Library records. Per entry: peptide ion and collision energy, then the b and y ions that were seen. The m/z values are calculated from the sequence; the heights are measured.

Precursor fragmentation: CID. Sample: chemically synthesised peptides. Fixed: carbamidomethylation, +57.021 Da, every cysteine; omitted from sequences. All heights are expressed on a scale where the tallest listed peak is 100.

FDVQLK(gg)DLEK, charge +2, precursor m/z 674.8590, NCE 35
• 263.103 — 15 (b2+);
• 276.155 — 9 (y2+);
• 362.171 — 12 (b3+);
• 373.706 — 1 (y5++);
• 389.239 — 14 (y3+);
• 423.229 — 1 (b6++);
• 430.248 — 4 (y6++);
• 480.743 — 1 (b7++);
• 490.230 — 14 (b4+);
• 494.277 — 6 (y7++);
• 504.266 — 43 (y4+);
• 537.285 — 9 (b8++);
• 543.811 — 100 (y8++);
• 601.325 — 16 (y9++);
• 601.806 — 5 (b9++);
• 603.314 — 29 (b5+);
• 746.404 — 79 (y5+);
• 845.452 — 25 (b6+);
• 859.488 — 72 (y6+);
• 960.479 — 11 (b7+);
• 987.547 — 33 (y7+);
• 1073.563 — 11 (b8+);
• 1086.615 — 10 (y8+);
• 1201.642 — 5 (y9+);
• 1202.605 — 22 (b9+)

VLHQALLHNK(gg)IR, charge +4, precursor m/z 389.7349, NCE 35
• 175.119 — 1 (y1+);
• 261.152 — 3 (y5+++);
• 288.203 — 2 (y2+);
• 304.852 — 1 (b8+++);
• 322.696 — 2 (y4++);
• 336.542 — 1 (y7+++);
• 350.219 — 3 (b3+);
• 402.907 — 1 (y9+++);
• 423.579 — 2 (b10+++);
• 447.767 — 6 (y6++);
• 448.593 — 40 (y10+++);
• 456.774 — 1 (b8++);
• 486.288 — 100 (y11+++);
• 504.309 — 6 (y7++);
• 530.341 — 1 (y3+);
• 539.828 — 2 (y8++);
• 549.314 — 2 (b5+);
• 603.857 — 3 (y9++);
• 644.384 — 2 (y4+)

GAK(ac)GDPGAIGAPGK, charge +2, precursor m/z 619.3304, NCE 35
• 204.134 — 3 (y2+);
• 299.171 — 42 (b3+);
• 301.187 — 71 (y3+);
• 335.698 — 1 (y8++);
• 356.193 — 7 (b4+);
• 372.224 — 7 (y4+);
• 384.224 — 1 (y9++);
• 405.211 — 2 (b9++);
• 429.246 — 38 (y5+);
• 441.738 — 3 (y10++);
• 469.241 — 2 (b11++);
• 471.220 — 48 (b5+);
• 517.767 — 5 (b12++);
• 542.330 — 23 (y6+);
• 546.278 — 3 (b13++);
• 555.301 — 83 (y12++);
• 568.273 — 1 (b6+);
• 590.820 — 13 (y13++);
• 613.367 — 14 (y7+);
• 670.388 — 3 (y8+);
• 696.331 — 17 (b8+);
• 767.441 — 100 (y9+);
• 809.415 — 38 (b9+);
• 866.437 — 8 (b10+);
• 882.468 — 17 (y10+);
• 937.474 — 98 (b11+);
• 939.489 — 82 (y11+);
• 1034.526 — 2 (b12+);
• 1091.548 — 6 (b13+);
• 1109.595 — 2 (y12+)

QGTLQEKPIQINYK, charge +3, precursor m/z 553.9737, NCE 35
• 310.176 — 4 (y2+);
• 400.219 — 4 (b4+);
• 424.219 — 7 (y3+);
• 438.253 — 100 (y7++);
• 502.300 — 29 (y8++);
• 537.303 — 29 (y4+);
• 566.822 — 39 (y9++);
• 630.851 — 71 (y10++);
• 665.362 — 36 (y5+);
• 687.393 — 18 (y11++);
• 737.917 — 21 (y12++);
• 757.404 — 14 (b13++);
• 766.428 — 11 (y13++);
• 778.446 — 7 (y6+);
• 875.499 — 71 (y7+)

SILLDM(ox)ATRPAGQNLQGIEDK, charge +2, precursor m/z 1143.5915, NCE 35
• 391.182 — 9 (y3+);
• 561.288 — 45 (y5+);
• 689.354 — 9 (b6+);
• 799.418 — 9 (y15++);
• 802.430 — 18 (y7+);
• 863.451 — 9 (b16++);
• 872.936 — 100 (y16++);
• 891.962 — 9 (b17++);
• 916.473 — 27 (y8+);
• 1017.540 — 91 (b9+);
• 1043.533 — 27 (y19++);
• 1044.532 — 18 (y9+);
• 1070.539 — 18 (b20++);
• 1101.553 — 36 (y10+);
• 1185.630 — 36 (b11+);
• 1269.643 — 82 (y12+);
• 1370.710 — 27 (b13+);
• 1425.745 — 18 (y13+);
• 1484.753 — 18 (b14+);
• 1526.792 — 9 (y14+);
• 1597.829 — 36 (y15+);
• 1725.895 — 36 (b16+);
• 1896.001 — 18 (b18+)

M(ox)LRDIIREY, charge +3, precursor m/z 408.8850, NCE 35
• 182.081 — 9 (y1+);
• 261.127 — 2 (b2+);
• 266.631 — 18 (b4++);
• 290.658 — 20 (y4++);
• 311.124 — 4 (y2+);
• 323.173 — 34 (b5++);
• 347.200 — 5 (y5++);
• 379.715 — 8 (b6++);
• 417.228 — 1 (b3+);
• 457.766 — 11 (b7++);
• 467.225 — 86 (y3+);
• 482.764 — 34 (y7++);
• 522.287 — 51 (b8++);
• 532.255 — 18 (b4+);
• 539.306 — 21 (y8++);
• 580.309 — 100 (y4+);
• 645.339 — 32 (b5+);
• 693.393 — 5 (y5+)

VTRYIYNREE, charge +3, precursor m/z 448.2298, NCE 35
• 148.060 — 4 (y1+);
• 201.123 — 6 (b2+);
• 274.127 — 4 (y4++);
• 277.103 — 6 (y2+);
• 317.190 — 26 (b5++);
• 355.659 — 43 (y5++);
• 357.224 — 4 (b3+);
• 398.721 — 33 (b6++);
• 412.201 — 4 (y6++);
• 433.204 — 33 (y3+);
• 520.288 — 15 (b4+);
• 533.793 — 28 (b8++);
• 547.247 — 100 (y4+);
• 571.783 — 46 (y8++);
• 598.315 — 41 (b9++);
• 622.307 — 98 (y9++);
• 633.372 — 41 (b5+);
• 710.310 — 80 (y5+);
• 796.435 — 4 (b6+)

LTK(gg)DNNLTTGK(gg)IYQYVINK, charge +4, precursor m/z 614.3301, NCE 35
• 215.139 — 4 (b2+);
• 261.156 — 3 (y2+);
• 318.689 — 1 (y5++);
• 343.677 — 2 (b5++);
• 374.240 — 7 (y3+);
• 382.719 — 1 (y6++);
• 400.698 — 9 (b6++);
• 428.243 — 1 (y9+++);
• 447.250 — 2 (y10+++);
• 457.277 — 37 (b3+);
• 464.250 — 10 (y7++);
• 472.248 — 2 (b11+++);
• 473.308 — 12 (y4+);
• 480.933 — 6 (y11+++);
• 507.764 — 16 (b8++);
• 509.942 — 3 (b12+++);
• 514.616 — 13 (y12+++);
• 520.792 — 2 (y8++);
• 552.310 — 11 (y13+++);
• 558.288 — 91 (b9++);
• 564.297 — 10 (b13+++);
• 572.304 — 6 (b4+);
• 586.799 — 9 (b10++);
• 590.325 — 6 (y14+++);
• 628.339 — 2 (y15+++);
• 636.372 — 24 (y5+);
• 641.861 — 2 (y9++);
• 661.337 — 7 (b15+++);
• 666.681 — 1 (y16+++);
• 670.372 — 22 (y10++);
• 686.347 — 4 (b5+);
• 694.360 — 3 (b16+++);
• 707.868 — 4 (b11++);
• 720.896 — 44 (y11++);
• 732.055 — 4 (b17+++);
• 747.394 — 22 (y17+++);
• 764.430 — 24 (y6+);
• 770.069 — 4 (b18+++);
• 771.420 — 100 (y12++);
• 781.076 — 5 (y18+++);
• 800.390 — 13 (b6+);
• 827.962 — 13 (y13++);
• 845.942 — 3 (b13++);
• 884.983 — 2 (y14++);
• 909.971 — 3 (b14++);
• 913.474 — 4 (b7+);
• 927.493 — 4 (y7+);
• 991.503 — 1 (b15++);
• 1014.521 — 1 (b8+);
• 1040.578 — 2 (y8+);
• 1041.037 — 2 (b16++)

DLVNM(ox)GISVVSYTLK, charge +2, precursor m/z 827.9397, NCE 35
• 260.197 — 1 (y2+);
• 328.187 — 4 (b3+);
• 361.245 — 9 (y3+);
• 442.230 — 3 (b4+);
• 524.308 — 12 (y4+);
• 589.265 — 15 (b5+);
• 607.328 — 4 (y11++);
• 611.340 — 59 (y5+);
• 646.286 — 5 (b6+);
• 664.350 — 61 (y12++);
• 710.408 — 42 (y6+);
• 713.884 — 66 (y13++);
• 759.371 — 26 (b7+);
• 770.426 — 11 (y14++);
• 809.477 — 38 (y7+);
• 846.403 — 5 (b8+);
• 896.509 — 100 (y8+);
• 945.471 — 13 (b9+);
• 1009.593 — 15 (y9+);
• 1044.539 — 23 (b10+);
• 1066.614 — 50 (y10+);
• 1131.571 — 5 (b11+);
• 1213.650 — 16 (y11+);
• 1294.635 — 3 (b12+);
• 1327.693 — 28 (y12+);
• 1395.682 — 2 (b13+);
• 1426.761 — 2 (y13+);
• 1508.766 — 3 (b14+)

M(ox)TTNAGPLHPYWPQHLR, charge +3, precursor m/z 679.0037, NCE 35
• 249.090 — 8 (b2+);
• 325.690 — 3 (y5++);
• 350.138 — 3 (b3+);
• 418.730 — 2 (y6++);
• 425.262 — 3 (y3+);
• 464.181 — 2 (b4+);
• 470.221 — 3 (b9++);
• 500.262 — 2 (y7++);
• 518.748 — 4 (b10++);
• 535.218 — 20 (b5+);
• 548.788 — 35 (y8++);
• 553.320 — 4 (y4+);
• 592.240 — 3 (b6+);
• 600.279 — 2 (b11++);
• 617.317 — 11 (y9++);
• 650.373 — 13 (y5+);
• 693.319 — 2 (b12++);
• 722.386 — 25 (y11++);
• 741.845 — 2 (b13++);
• 750.897 — 100 (y12++);
• 786.415 — 44 (y13++);
• 802.376 — 2 (b8+);
• 836.453 — 5 (y6+);
• 843.437 — 71 (y14++);
• 874.404 — 2 (b15++);
• 893.960 — 84 (y15++);
• 939.435 — 4 (b9+);
• 944.484 — 8 (y16++);
• 999.516 — 1 (y7+);
• 1096.569 — 15 (y8+)

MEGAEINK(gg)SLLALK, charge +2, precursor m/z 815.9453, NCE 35
• 260.197 — 9 (y2+);
• 261.090 — 7 (b2+);
• 318.112 — 10 (b3+);
• 331.234 — 23 (y3+);
• 389.149 — 8 (b4+);
• 444.318 — 16 (y4+);
• 500.811 — 6 (y8++);
• 518.192 — 10 (b5+);
• 537.748 — 4 (b9++);
• 557.402 — 21 (y5+);
• 594.290 — 1 (b10++);
• 621.874 — 4 (y10++);
• 631.276 — 14 (b6+);
• 644.434 — 34 (y6+);
• 657.393 — 8 (y11++);
• 686.350 — 100 (b12++);
• 742.893 — 16 (b13++);
• 745.319 — 8 (b7+);
• 750.425 — 5 (y13++);
• 886.572 — 18 (y7+);
• 987.456 — 9 (b8+);
• 1000.615 — 44 (y8+);
• 1074.488 — 3 (b9+);
• 1113.699 — 22 (y9+);
• 1187.573 — 5 (b10+);
• 1242.742 — 11 (y10+);
• 1300.657 — 6 (b11+);
• 1370.800 — 4 (y12+);
• 1371.694 — 17 (b12+);
• 1484.778 — 2 (b13+)

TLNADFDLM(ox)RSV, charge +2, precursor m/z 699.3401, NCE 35
• 205.118 — 2 (y2+);
• 215.139 — 8 (b2+);
• 329.182 — 11 (b3+);
• 361.219 — 31 (y3+);
• 400.219 — 15 (b4+);
• 442.221 — 2 (y7++);
• 499.734 — 3 (y8++);
• 508.255 — 37 (y4+);
• 515.246 — 22 (b5+);
• 535.253 — 3 (y9++);
• 592.274 — 100 (y10++);
• 597.285 — 52 (b10++);
• 621.339 — 31 (y5+);
• 640.801 — 66 (b11++);
• 648.816 — 8 (y11++);
• 662.314 — 16 (b6+);
• 736.366 — 60 (y6+);
• 777.341 — 17 (b7+);
• 883.434 — 64 (y7+);
• 890.425 — 12 (b8+);
• 998.461 — 68 (y8+);
• 1037.461 — 16 (b9+);
• 1069.498 — 54 (y9+);
• 1183.541 — 70 (y10+);
• 1193.562 — 11 (b10+)

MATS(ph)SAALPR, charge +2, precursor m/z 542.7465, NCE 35
• 175.119 — 16 (y1+);
• 203.085 — 6 (b2+);
• 272.172 — 100 (y2+);
• 304.133 — 7 (b3+);
• 385.256 — 44 (y3+);
• 391.184 — 1 (y7++);
• 441.708 — 27 (y8++);
• 456.293 — 38 (y4+);
• 471.131 — 11 (b4+);
• 477.226 — 15 (y9++);
• 527.330 — 20 (y5+);
• 558.163 — 3 (b5+);
• 614.362 — 12 (y6+);
• 629.200 — 4 (b6+);
• 700.237 — 8 (b7+);
• 781.360 — 8 (y7+);
• 813.321 — 16 (b8+);
• 882.408 — 17 (y8+);
• 910.374 — 7 (b9+);
• 953.445 — 6 (y9+)

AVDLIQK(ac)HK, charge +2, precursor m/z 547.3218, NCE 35
• 171.113 — 7 (b2+);
• 284.172 — 11 (y2+);
• 286.140 — 50 (b3+);
• 348.214 — 9 (y5++);
• 399.224 — 35 (b4+);
• 404.756 — 45 (y6++);
• 405.740 — 2 (b7++);
• 454.277 — 37 (y3+);
• 462.269 — 100 (y7++);
• 474.269 — 2 (b8++);
• 511.803 — 11 (y8++);
• 512.308 — 32 (b5+);
• 582.336 — 75 (y4+);
• 640.366 — 7 (b6+);
• 695.420 — 83 (y5+);
• 808.504 — 24 (y6+);
• 810.472 — 14 (b7+);
• 923.531 — 60 (y7+);
• 947.531 — 32 (b8+)